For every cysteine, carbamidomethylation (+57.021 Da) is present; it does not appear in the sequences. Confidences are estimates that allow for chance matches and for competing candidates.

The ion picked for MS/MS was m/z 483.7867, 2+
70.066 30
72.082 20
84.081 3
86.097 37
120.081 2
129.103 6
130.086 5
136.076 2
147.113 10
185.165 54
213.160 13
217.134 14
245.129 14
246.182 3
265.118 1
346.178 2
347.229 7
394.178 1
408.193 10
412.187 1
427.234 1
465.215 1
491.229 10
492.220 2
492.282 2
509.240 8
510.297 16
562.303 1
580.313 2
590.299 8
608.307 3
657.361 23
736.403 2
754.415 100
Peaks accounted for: [(147.11, "y1 +K"), (246.18, "y2 +V"), (347.23, "y3 +T"), (510.30, "y4 +Y"), (657.36, "y5 +F"), (754.42, "y6 +P"), (213.16, "b2 +LV"), (129.10, "y1-H2O"), (130.09, "y1-NH3"), (492.28, "y4-H2O"), (736.40, "y6-H2O"), (185.17, "a2"), (217.13, "int. PF-CO"), (245.13, "int. PF"), (265.12, "int. YT"), (394.18, "int. FYT-H2O"), (408.19, "int. PFY"), (412.19, "int. FYT"), (509.24, "int. PFYT"), (608.31, "int. PFYTV"), (70.07, "P immonium"), (72.08, "V immonium"), (84.08, "K-NH3 immonium"), (86.10, "L/I immonium"), (120.08, "F immonium"), (136.08, "Y immonium")]
Match: LVPFYTVK
Match probability: 99%
Theoretical neutral mass: 965.5586 Da | Precursor error: +0.3 ppm | Share of listed intensity explained: 93% | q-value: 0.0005 | Residues the ladder does not order: L1-V2

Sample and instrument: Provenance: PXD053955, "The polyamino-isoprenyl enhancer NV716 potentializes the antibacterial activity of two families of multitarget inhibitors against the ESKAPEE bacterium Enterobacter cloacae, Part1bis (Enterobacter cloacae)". Sample origin: Enterobacter cloacae. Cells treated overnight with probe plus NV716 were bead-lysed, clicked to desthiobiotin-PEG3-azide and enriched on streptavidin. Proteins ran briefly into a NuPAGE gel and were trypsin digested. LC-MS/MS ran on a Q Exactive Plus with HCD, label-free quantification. Experimental condition: strain: ATCC 23355; material: cell lysate; extract: streptavidin enrichment of click-labelled proteins. Digestion enzyme: trypsin. The instrument was Q Exactive Plus. Where isotope peaks gave a fragment's charge, it was converted to its singly charged m/z.